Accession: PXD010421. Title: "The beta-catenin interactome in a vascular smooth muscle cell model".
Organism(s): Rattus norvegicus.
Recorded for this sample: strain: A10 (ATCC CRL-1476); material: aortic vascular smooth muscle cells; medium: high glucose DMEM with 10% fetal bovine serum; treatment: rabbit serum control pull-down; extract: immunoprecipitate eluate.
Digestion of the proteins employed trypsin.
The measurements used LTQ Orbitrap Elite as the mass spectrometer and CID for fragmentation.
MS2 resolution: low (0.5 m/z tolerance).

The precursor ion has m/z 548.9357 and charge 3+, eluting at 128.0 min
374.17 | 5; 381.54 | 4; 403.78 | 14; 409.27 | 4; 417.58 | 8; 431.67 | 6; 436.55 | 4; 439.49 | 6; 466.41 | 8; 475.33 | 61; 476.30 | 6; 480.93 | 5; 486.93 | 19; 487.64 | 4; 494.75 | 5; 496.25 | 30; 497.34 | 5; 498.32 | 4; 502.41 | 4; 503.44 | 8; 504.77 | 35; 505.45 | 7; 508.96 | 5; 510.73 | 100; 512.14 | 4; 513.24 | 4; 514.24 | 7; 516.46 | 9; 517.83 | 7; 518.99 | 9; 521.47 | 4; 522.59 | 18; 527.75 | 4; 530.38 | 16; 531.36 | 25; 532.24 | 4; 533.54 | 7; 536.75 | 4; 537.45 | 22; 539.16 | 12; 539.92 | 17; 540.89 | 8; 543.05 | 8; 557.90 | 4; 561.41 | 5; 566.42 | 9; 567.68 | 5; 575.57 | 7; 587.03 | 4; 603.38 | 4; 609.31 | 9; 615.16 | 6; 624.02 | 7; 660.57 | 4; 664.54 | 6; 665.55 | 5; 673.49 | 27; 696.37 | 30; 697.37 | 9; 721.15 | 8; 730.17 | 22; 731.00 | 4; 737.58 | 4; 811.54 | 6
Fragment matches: 409.27 = y_3 | 496.25 = y_4 | 609.31 = y_5 | 696.37 = y_6 | 531.36 = y_9^2 | 673.49 = y_12^2 | 730.17 = y_13^2 | 513.24 = b_5 | 475.33 = b_9^2 | 518.99 = b_10^2 | 566.42 = b_11-18^2 or b_6-18 | 497.34 = y_4 13C | 697.37 = y_6 13C
Peptide: DALVNAVIDSLSAYR, carrying a calcium ion in place of two protons (+37.947 Da) at an undetermined site [probable]
Neutral mass: 1643.785 Da